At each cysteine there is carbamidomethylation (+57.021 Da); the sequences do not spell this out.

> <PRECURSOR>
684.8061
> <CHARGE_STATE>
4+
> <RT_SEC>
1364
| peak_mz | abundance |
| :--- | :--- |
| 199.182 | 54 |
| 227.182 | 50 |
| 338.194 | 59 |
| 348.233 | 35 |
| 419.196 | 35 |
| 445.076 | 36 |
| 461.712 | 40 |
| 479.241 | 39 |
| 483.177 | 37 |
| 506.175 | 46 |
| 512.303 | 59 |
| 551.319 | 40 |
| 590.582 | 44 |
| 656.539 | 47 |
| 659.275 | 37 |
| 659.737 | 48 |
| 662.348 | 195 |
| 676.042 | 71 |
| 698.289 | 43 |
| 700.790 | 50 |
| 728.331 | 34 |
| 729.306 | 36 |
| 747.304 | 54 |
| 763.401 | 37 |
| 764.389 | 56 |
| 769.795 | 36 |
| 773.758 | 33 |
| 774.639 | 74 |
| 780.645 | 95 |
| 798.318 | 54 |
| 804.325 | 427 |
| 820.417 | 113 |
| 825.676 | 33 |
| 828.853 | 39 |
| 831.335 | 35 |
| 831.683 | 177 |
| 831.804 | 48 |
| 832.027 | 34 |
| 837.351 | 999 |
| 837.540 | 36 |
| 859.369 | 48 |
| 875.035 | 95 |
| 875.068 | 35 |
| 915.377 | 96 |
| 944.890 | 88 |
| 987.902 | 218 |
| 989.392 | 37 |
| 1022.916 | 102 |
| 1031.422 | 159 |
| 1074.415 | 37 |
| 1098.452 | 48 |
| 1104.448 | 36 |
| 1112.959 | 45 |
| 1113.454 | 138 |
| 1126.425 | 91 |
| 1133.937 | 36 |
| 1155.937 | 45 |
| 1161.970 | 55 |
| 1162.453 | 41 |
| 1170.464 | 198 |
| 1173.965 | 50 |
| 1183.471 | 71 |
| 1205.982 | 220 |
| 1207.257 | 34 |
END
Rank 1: LIVADYSSGSSYVYGDNSGTWESIK with a calcium ion in place of two protons (+37.947 Da) (unlocalised) (prob. 40%)
Identified fragments: a2+ 199.182, b5+ 512.303, y5+ 662.348, y13++ 747.304, y6+ 763.401, y7+ 820.417, y14++ 828.853, y18++ 987.902, y19-NH3++ 1022.916, y19++ 1031.422, y20-NH3++ 1104.448, y20++ 1112.959, y21-NH3++ 1161.970, y21++ 1170.464, y22++ 1205.982

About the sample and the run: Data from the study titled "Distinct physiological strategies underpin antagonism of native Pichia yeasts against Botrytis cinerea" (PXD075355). The study's record names Pichia kudriavzevii and Pichia kluyveri. Sample details: material: cells from culture; treatment: mono-culture. The protease here was trypsin. Data were collected on timsTOF Pro.